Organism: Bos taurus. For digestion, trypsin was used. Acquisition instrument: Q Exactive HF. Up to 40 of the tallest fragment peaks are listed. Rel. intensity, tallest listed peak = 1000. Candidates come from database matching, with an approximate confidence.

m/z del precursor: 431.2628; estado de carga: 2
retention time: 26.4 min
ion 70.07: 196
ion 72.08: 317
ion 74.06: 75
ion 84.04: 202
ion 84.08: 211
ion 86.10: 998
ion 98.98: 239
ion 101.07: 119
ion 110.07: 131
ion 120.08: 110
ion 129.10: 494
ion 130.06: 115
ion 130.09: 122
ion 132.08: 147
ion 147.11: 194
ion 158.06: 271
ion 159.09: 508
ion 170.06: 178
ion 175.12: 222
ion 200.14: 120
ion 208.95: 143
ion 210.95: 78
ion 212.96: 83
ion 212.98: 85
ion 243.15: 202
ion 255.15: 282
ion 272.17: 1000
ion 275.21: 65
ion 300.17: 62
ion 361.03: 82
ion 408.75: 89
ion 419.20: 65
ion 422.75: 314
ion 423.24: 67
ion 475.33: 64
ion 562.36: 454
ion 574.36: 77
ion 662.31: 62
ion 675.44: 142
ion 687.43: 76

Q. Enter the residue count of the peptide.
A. The peptide has 7 residues.

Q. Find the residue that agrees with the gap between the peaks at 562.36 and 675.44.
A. A difference of 113.08 is observed; it matches leucine or isoleucine (L/I), residue mass 113.08.

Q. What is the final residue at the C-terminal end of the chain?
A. That is lysine (K).

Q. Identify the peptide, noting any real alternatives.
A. WLSSLKK
Est. probability: 0.98

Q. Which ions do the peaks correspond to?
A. y1 147.11 | y2 275.21 | y4 475.33 | y5 562.36 | y6 675.44 | b2 300.17 | y1-18 129.10 | y1-17 130.09 | a2 272.17 | precursor-17^2+ 422.75 | imm. K-17 84.08 | imm. L/I 86.10 | imm. W 159.09

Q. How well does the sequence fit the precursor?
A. The calculated m/z equals 431.2633; accordingly, the error equals -1.1 ppm.

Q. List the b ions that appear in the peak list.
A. b2.

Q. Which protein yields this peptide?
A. gamma-butyrobetaine dioxygenase (BBOX1, F1N4U6), residues 140 to 146.

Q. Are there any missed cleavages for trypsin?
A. 1: after K6.